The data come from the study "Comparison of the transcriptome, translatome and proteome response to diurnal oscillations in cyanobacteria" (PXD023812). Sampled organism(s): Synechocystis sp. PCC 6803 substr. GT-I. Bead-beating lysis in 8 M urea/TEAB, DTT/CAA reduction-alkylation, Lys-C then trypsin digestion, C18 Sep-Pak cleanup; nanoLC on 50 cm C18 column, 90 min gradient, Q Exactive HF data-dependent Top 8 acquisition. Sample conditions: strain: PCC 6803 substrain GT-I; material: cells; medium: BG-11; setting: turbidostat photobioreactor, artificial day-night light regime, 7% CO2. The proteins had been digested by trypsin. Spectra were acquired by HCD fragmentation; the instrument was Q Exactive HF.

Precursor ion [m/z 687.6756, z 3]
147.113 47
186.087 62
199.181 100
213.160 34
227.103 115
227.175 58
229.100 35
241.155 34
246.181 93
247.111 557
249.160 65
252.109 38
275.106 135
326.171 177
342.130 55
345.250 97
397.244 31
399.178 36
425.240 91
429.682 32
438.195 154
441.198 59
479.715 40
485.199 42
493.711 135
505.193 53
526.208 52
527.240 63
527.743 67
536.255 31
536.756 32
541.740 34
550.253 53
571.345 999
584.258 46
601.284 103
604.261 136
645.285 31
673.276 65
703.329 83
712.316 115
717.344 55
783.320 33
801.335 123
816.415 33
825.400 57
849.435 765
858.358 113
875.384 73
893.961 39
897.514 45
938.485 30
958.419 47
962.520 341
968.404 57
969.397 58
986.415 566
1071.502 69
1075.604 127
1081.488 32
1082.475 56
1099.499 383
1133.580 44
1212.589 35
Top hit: unidentified
Measured neutral mass: 2060.005 Da